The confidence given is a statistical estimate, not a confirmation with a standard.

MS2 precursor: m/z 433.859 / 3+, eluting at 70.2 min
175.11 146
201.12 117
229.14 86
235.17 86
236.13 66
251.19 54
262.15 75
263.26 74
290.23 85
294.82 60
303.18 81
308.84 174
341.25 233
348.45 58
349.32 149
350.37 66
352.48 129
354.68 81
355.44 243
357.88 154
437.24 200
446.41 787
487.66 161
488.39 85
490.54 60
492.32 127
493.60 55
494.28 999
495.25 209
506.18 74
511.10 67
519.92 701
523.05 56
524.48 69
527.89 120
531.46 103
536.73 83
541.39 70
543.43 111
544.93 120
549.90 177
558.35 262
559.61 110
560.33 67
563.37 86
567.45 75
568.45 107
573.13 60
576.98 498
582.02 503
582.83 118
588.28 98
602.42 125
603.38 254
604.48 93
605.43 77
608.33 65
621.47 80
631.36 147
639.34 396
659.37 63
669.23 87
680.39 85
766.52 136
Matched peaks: 175.11: y1 | 290.23: y2 | 437.24: y3 | 494.28: y4 | 631.36: y5 | 446.41: y7^2 | 519.92: y8^2 | 576.98: y9^2 | 262.15: b2 | 669.23: b5 | 563.37: b9^2 | 495.25: y4 iso1
Suggested sequence: M[Oxidation]NM[Oxidation]FLHGFDR
Conf.: 0.99
Other contenders: none
Modifications: oxidation on M1 and oxidation on M3 | Monoisotopic mass: 1298.5536 Da | Matched intensity: 39% | From protein: site-specific DNA-methyltransferase (adenine-specific) (hsdM, Q6MH61) | Position in protein: 249-258 | Species: Bdellovibrio bacteriovorus | Order not shown by the fragments: F4-L5

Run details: The sample: organism: Bdellovibrio bacteriovorus; material: cells; extract: sucrose gradient top fraction (soluble cytosolic proteins); method: LTQ Orbitrap Velos, CID, 120 min stepped gradient. Digestion protease: trypsin. Peptides were fragmented with CID. MS2 resolution: low (0.5 m/z tolerance).